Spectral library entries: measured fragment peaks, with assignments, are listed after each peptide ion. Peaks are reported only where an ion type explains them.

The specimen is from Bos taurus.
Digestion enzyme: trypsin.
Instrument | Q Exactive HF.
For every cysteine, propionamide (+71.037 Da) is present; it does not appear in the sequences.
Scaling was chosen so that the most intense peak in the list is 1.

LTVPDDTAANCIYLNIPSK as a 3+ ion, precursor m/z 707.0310
947.568	0.10 [y(8)]
834.472	0.62 [y(7)]
795.386	0.09 [b(8)-H2O]
671.406	0.24 [y(6)]
558.328	0.13 [y(5)]
444.282	0.10 [y(4)]
391.195	0.26 [internal YLN]
331.197	1.00 [y(3)]
328.111	0.15 [internal PDD]
296.196	0.28 [b(3)-H2O]
277.156	0.13 [internal IY]
249.159	0.14 [internal IY-CO]
234.144	0.15 [y(2)]
228.135	0.07 [internal LN]
215.138	0.09 [b(2)]
201.124	0.13 [internal TV]
197.128	0.24 [b(2)-H2O]
187.145	0.10 [a(2)]
147.113	0.07 [y(1)]
Est. probability: 0.99

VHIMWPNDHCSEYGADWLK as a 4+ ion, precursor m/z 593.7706
852.425	0.31 [y(7)]
760.826	0.22 [b(12)^2+]
751.823	0.08 [b(12)-H2O^2+]
689.361	0.99 [y(6)]
687.293	0.09 [b(11)-H2O^2+]
667.339	0.27 [b(5)]
639.340	0.11 [a(5)]
632.339	0.25 [y(5)]
561.302	0.43 [y(4)]
481.259	0.31 [b(4)]
446.274	0.23 [y(3)]
350.218	0.72 [b(3)]
260.197	0.23 [y(2)]
244.093	0.11 [internal GAD]
237.135	1.00 [b(2)]
Est. probability: 0.99